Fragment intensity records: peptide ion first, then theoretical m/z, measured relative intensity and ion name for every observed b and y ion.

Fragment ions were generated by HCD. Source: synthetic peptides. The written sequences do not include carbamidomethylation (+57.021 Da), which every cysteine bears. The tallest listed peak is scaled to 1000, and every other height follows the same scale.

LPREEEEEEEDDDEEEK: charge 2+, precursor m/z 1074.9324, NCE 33
• 147.113|576 (y1)
• 276.155|1000 (y2)
• 367.245|155 (b3)
• 405.198|504 (y3)
• 496.288|114 (b4)
• 534.241|956 (y4)
• 571.254|38 (b9²⁺)
• 625.330|273 (b5)
• 635.775|38 (b10²⁺)
• 649.268|888 (y5)
• 693.289|41 (b11²⁺)
• 750.802|45 (b12²⁺)
• 754.373|449 (b6)
• 764.294|726 (y6)
• 808.316|345 (b13²⁺)
• 872.837|217 (b14²⁺)
• 879.321|376 (y7)
• 883.416|461 (b7)
• 937.358|246 (b15²⁺)
• 969.864|521 (y15²⁺)
• 1001.880|249 (b16²⁺)
• 1008.364|268 (y8)
• 1012.458|639 (b8)
• 1018.390|355 (y16²⁺)
• 1137.407|236 (y9)
• 1141.501|588 (b9)
• 1266.449|197 (y10)
• 1270.543|467 (b10)
• 1385.570|664 (b11)
• 1395.492|105 (y11)
• 1500.597|520 (b12)
• 1524.534|121 (y12)
• 1615.624|483 (b13)
• 1744.667|139 (b14)
• 1873.709|167 (b15)

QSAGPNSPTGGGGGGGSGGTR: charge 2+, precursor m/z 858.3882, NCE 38
• 175.119|59 (y1)
• 216.098|70 (b2)
• 287.135|38 (b3)
• 333.188|23 (y3)
• 344.156|23 (b4)
• 390.210|37 (y4)
• 477.242|26 (y5)
• 534.263|24 (y6)
• 537.750|92 (y14²⁺)
• 581.266|34 (y15²⁺)
• 591.284|47 (y7)
• 648.306|61 (y8)
• 686.814|49 (y17²⁺)
• 705.327|87 (y9)
• 715.324|33 (y18²⁺)
• 762.349|133 (y10)
• 819.370|184 (y11)
• 840.385|28 (b9)
• 876.392|336 (y12)
• 977.440|177 (y13)
• 1074.492|1000 (y14)
• 1161.524|258 (y15)
• 1275.567|78 (y16)
• 1372.620|120 (y17)
• 1429.641|123 (y18)
• 1500.679|52 (y19)

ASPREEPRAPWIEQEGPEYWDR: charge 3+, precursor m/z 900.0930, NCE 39
• 159.076|93 (b2)
• 175.119|1000 (y1)
• 290.146|83 (y2)
• 412.230|108 (b4)
• 462.238|210 (b8²⁺)
• 476.225|101 (y3)
• 541.273|85 (b5)
• 639.289|354 (y4)
• 670.315|462 (b6)
• 695.865|73 (b12²⁺)
• 760.386|218 (b13²⁺)
• 824.416|99 (b14²⁺)
• 865.384|136 (y6)
• 888.937|111 (b15²⁺)
• 917.448|180 (b16²⁺)
• 922.405|520 (y7)
• 1014.982|339 (y16²⁺)
• 1030.495|194 (b18²⁺)
• 1051.448|164 (y8)
• 1179.506|144 (y9)
• 1262.580|107 (b21²⁺)
• 1308.549|200 (y10)
• 1421.633|110 (y11)
• 1704.765|95 (y13)

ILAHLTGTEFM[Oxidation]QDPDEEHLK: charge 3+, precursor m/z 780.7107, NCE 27
• 147.113|110 (y1)
• 227.175|96 (b2)
• 397.256|91 (y3)
• 434.214|366 (y7²⁺)
• 655.341|122 (y5)
• 702.809|152 (y11²⁺)
• 737.356|91 (b13²⁺)
• 807.472|101 (b8)
• 867.421|1000 (y7)
• 936.515|253 (b9)
• 982.448|340 (y8)
• 1083.583|256 (b10)
• 1110.506|152 (y9)
• 1230.619|108 (b11)
• 1257.542|119 (y10)
• 1473.704|129 (b13)

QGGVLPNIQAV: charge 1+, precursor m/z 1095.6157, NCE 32
• 118.086|64 (y1)
• 186.087|59 (b2)
• 189.123|14 (y2)
• 243.109|186 (b3)
• 317.182|166 (y3)
• 342.177|454 (b4)
• 430.266|117 (y4)
• 455.261|175 (b5)
• 552.314|33 (b6)
• 641.362|1000 (y6)
• 666.357|133 (b7)
• 754.446|162 (y7)
• 779.441|86 (b8)
• 907.500|33 (b9)
• 978.537|24 (b10)